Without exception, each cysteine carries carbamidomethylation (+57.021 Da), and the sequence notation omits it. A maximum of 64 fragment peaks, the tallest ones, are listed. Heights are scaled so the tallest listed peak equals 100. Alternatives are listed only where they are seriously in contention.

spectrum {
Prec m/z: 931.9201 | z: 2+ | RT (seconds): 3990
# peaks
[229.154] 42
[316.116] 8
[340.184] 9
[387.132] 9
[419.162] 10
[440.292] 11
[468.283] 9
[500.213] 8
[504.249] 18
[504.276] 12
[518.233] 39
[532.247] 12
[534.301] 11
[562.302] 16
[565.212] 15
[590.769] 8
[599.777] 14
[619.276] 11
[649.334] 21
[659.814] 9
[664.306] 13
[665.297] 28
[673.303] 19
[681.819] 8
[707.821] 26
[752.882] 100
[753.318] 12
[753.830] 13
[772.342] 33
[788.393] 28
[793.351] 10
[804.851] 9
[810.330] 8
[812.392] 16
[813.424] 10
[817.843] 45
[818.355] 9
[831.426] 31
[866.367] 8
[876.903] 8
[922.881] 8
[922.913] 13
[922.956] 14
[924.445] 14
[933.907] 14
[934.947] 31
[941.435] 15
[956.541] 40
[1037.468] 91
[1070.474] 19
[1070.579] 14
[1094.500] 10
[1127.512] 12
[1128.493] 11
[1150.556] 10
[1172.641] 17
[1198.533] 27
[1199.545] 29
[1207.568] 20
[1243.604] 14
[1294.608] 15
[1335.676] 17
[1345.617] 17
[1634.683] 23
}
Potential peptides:
- LPDHVSYEEGAFCEPL: 99%
Modifications: only the fixed ones
Chemical formula: C83H119N19O28S
Bond coverage: 11 of 15
Cleavage: one end was not made by the enzyme
Residues the ladder does not order: L1-V5
Fragment assignments: y2 229.154, internal EEG 316.116, y3-H2O 340.184, internal CEP 387.132, y4-H2O 500.213, y4 518.233, a5 534.301, b5 562.302, b11-H2O 2+ 590.769, b11 2+ 599.777, b6 649.334, b12-H2O 2+ 664.306, y5 665.297, b12 2+ 673.303, b13 2+ 753.318, y7 793.351, b7 812.392, b14 2+ 817.843, b15 2+ 866.367, precursor-H2O 2+ 922.913, b8 941.435, b9 1070.474, b10 1127.512, b11 1198.533, b11 isotope 1199.545, b12 1345.617, b14 1634.683

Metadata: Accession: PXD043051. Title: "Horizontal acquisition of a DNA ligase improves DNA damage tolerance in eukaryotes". The biological material was derived from Adineta vaga. Sample details: material: whole animal soluble protein extract. The digesting enzyme was trypsin. Acquisition was done on timsTOF Pro.